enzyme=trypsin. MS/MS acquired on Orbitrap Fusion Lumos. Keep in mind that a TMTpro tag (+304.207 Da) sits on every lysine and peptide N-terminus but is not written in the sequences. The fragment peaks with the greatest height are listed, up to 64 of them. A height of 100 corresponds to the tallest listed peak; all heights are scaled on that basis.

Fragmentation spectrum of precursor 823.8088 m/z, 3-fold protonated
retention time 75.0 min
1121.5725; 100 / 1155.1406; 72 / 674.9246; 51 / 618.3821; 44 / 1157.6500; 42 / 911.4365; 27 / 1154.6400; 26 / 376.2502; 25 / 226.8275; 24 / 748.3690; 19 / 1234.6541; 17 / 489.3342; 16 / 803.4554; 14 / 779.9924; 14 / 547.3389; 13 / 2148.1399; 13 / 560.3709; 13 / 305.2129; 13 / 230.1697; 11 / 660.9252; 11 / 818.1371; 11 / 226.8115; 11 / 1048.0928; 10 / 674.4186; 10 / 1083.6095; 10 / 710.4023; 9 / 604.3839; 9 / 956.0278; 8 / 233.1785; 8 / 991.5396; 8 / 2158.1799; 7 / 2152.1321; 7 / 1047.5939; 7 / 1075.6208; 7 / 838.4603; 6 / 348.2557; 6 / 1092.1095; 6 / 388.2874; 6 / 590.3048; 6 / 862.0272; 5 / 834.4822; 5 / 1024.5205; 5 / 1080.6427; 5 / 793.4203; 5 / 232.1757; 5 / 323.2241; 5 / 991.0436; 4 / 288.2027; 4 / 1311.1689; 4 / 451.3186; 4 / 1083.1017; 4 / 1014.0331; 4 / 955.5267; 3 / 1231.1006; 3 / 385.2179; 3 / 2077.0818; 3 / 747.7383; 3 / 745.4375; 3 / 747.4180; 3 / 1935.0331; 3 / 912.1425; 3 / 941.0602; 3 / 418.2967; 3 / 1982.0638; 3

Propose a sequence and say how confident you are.
ALANEKLPIYGTGMNIR
Match confidence: 99%

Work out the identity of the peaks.
288.2027 -> y_2, 305.2129 -> whole tag, 348.2557 -> a_1, 376.2502 -> b_1, 385.2179 -> y_3-NH3, 489.3342 -> b_2, 560.3709 -> b_3, 590.3048 -> y_5, 618.3821 -> b_6(2+), 674.4186 -> b_4, 674.9246 -> b_7(2+), 748.3690 -> y_7, 779.9924 -> b_9(2+), 803.4554 -> b_5, 818.1371 -> precursor-NH3(3+), 911.4365 -> y_8, 955.5267 -> y_14(2+), 991.0436 -> y_15(2+), 991.5396 -> y_15(2+) isotope, 1024.5205 -> y_9, 1047.5939 -> y_16(2+), 1048.0928 -> y_16(2+) isotope, 1083.1017 -> b_15-NH3(2+), 1083.6095 -> b_15-NH3(2+) isotope, 1121.5725 -> y_10, 1234.6541 -> y_11

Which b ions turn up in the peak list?
b1, b2, b3, b4, b5, b6, b7 and b9.

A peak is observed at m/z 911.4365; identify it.
The ion at m/z 911.4365 is y_8, corresponding to the last 8 residues (YGTGMNIR), charge 1+.

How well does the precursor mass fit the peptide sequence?
Against the calculated m/z of 823.8096, the error is -1.0 ppm.

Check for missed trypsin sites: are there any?
1, namely after K6.